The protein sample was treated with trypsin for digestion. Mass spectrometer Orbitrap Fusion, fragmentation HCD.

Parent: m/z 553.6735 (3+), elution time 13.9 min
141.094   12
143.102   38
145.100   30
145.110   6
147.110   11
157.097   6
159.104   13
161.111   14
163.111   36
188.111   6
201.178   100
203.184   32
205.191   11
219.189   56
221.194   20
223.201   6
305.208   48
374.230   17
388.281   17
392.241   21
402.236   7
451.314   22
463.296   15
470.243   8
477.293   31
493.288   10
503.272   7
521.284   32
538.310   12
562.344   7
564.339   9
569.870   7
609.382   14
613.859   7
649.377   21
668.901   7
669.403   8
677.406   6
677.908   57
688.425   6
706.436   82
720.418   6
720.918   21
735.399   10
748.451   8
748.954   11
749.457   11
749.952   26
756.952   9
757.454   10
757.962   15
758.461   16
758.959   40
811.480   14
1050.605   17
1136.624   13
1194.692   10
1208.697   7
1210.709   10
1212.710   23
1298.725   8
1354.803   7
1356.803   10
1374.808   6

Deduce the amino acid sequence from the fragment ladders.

With a charge of 3+, the precursor at m/z 553.6735 amounts to 1657.999 Da as a neutral molecule.

In the y series, reading runs from the C-terminus and begins at water plus a proton (19.018):
y1 451.314: +432.296 = K(+304.21)
y3 609.382: +158.068 = a gap (could be A + S, or G + T, in either order)
y4 706.436: +97.054 = P
MH+ minus the last y ion: 952.57 = a gap, not read here

Take a proton (1.007) as the start and read the b series from the N-terminus:
b1 392.241: +391.234 = S with the terminal +304.21
b2 521.284: +129.043 = E
b? 1208.697: +687.413 = a gap, not read here
Mass difference, last b ion to MH+ minus H2O: 432.30 = K(+304.21)

Across the two ladders, b 521.284 to the complement of y 706.436: 432.29 = K(+304.21)

The steps fix [iTRAQ8plex]-SEK[iTRAQ8plex]P[158.068]K[iTRAQ8plex], where a mass stands for residues that they leave open.

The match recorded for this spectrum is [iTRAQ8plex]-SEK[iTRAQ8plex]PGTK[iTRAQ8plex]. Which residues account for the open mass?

The gap of 158.068 is GT, calculated 158.069.
Peptide mass: 1658.013 Da (calculated).

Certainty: 0.99
Labelled peaks:
y1 451.31
y3 609.38
y4 706.44
y5²⁺ 569.87
b1 392.24
b2 521.28
b3²⁺ 477.29
b6 1208.70
y4-H2O 688.43
b2-H2O 503.27
a2 493.29
cleaved tag 305.21